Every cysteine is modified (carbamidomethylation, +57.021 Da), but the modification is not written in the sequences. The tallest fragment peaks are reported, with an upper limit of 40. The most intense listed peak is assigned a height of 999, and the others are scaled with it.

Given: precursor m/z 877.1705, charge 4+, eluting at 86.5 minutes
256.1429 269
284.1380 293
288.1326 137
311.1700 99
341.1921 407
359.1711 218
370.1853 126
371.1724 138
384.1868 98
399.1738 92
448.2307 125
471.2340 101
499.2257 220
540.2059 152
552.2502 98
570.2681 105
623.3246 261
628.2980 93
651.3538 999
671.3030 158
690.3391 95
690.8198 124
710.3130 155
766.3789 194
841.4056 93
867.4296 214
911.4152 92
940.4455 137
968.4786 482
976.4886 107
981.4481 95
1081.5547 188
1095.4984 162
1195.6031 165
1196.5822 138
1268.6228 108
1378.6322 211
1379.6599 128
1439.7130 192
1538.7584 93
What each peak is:
  256.1429 int. PW-CO
  284.1380 int. PW
  288.1326 int. TW
  311.1700 int. PNV
  341.1921 y3
  359.1711 int. WTA
  371.1724 int. PWS
  448.2307 y12+++
  499.2257 b5-H2O
  570.2681 b6-H2O
  651.3538 y6
  671.3030 b7-H2O
  766.3789 y7
  867.4296 y8
  968.4786 y9
  981.4481 y18-NH3++
  1081.5547 y10
  1195.6031 y11
  1439.7130 y13
Putative IDs:
  AGTWTATPWSGAGIAVHTGEDPFNITTDPNVHGK [90%]
Modified residues: none; Elemental formula: C156H229N43O50; Calculated mass: 3504.6698 Da; Share of listed intensity explained: 64%; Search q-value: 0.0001; From protein: Putative Nitrite oxidoreductase, alpha subunit (NITMOv2_4033, A0A0K2GIJ5); Location: 569-602; Protein's organism: Nitrospira moscoviensis; Observed mass: 3504.653 Da; Order not fixed by the main ion series: A1-D21, P29-V31, H32-K34

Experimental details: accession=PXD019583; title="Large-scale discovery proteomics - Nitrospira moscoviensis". The origin of the sample is Nitrospira moscoviensis. Sample details: run type: fraction series; strain: M-1; genome: NZ_CP011801.1; material: cells; medium: NOB mineral salts medium with nitrite; setting: membrane bioreactor, steady state; extract: soluble protein fraction, high pH reversed-phase fractionated; fraction: high pH fraction 7. Proteins were cut into peptides with trypsin. What were the spectra measured on? Q Exactive.